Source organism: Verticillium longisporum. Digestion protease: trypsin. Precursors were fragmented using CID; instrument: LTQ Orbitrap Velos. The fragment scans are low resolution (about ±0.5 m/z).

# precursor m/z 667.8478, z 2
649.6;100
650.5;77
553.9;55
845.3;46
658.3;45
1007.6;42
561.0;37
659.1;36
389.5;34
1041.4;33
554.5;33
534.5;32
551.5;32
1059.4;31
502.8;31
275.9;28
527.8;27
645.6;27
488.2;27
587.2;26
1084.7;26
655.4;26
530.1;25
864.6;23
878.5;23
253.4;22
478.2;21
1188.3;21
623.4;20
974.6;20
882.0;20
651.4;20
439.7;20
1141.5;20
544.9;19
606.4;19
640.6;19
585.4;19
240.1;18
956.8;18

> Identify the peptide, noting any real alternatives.
EVVEQM[Oxidation]TLLEK (confidence 99%)

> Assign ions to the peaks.
389.5 → y3
878.5 → y7
439.7 → y7^2
1007.6 → y8
553.9 → y9^2
585.4 → b5
1059.4 → b9
544.9 → y9-H2O^2

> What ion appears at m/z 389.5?
m/z 389.5 corresponds to y3, i.e. the last 3 residues (LEK), charge 1+.